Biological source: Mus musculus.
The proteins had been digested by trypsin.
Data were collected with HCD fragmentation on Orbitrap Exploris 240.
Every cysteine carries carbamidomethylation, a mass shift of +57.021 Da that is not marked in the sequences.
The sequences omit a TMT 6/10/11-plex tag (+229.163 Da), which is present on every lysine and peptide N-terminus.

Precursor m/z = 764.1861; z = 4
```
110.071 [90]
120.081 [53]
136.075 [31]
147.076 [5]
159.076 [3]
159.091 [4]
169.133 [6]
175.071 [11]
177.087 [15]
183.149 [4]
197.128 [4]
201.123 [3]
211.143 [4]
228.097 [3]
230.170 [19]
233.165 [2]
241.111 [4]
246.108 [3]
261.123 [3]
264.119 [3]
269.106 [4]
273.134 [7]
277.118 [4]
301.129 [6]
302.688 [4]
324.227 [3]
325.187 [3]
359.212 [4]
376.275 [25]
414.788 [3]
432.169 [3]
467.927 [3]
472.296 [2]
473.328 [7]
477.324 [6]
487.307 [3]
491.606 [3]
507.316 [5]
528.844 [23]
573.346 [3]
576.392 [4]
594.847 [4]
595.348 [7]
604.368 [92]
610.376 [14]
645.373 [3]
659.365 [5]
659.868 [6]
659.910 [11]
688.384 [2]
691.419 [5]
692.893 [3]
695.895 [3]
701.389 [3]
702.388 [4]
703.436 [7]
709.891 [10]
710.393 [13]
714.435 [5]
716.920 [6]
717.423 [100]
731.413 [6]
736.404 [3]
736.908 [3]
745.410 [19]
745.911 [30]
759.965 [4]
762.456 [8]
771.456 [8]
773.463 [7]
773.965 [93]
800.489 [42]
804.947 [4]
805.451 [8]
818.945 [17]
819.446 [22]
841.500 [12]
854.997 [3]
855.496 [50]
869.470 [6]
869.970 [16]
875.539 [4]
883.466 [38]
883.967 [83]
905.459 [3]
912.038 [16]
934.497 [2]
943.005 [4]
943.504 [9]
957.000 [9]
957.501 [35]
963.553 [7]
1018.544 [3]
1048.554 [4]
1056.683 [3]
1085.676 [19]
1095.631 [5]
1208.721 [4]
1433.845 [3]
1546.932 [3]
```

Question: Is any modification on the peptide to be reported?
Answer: No, there is none to report.

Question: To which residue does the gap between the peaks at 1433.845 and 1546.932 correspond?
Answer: The peaks are 113.087 apart, matching leucine or isoleucine (L/I) with residue mass 113.084.

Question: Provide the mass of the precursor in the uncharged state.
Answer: By the relation M = (m/z − 1.00728) × 4, M is 3052.715 Da.

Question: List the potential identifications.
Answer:
#1 KLQLDYVDLYIMHYPVPMK [confident]

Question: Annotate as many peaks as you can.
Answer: 110.071 (imm. H) | 136.075 (imm. Y) | 169.133 (int. PV-28) | 197.128 (int. PV) | 230.170 (cleaved tag) | 241.111 (int. MH-28) | 261.123 (int. YP) | 269.106 (int. MH) | 273.134 (int. HY-28) | 301.129 (int. HY) | 302.688 (y3^2) | 376.275 (y1) | 414.788 (b3^2) | 432.169 (int. MHY) | 507.316 (y2) | 528.844 (b5^2) | 604.368 (y3) | 610.376 (b6^2) | 659.910 (b7^2) | 703.436 (y4) | 717.423 (b8^2) | 773.965 (b9^2) | 800.489 (y5) | 855.496 (b10^2) | 912.038 (b11^2) | 963.553 (y6) | 1056.683 (b5) | 1433.845 (b8) | 1546.932 (b9)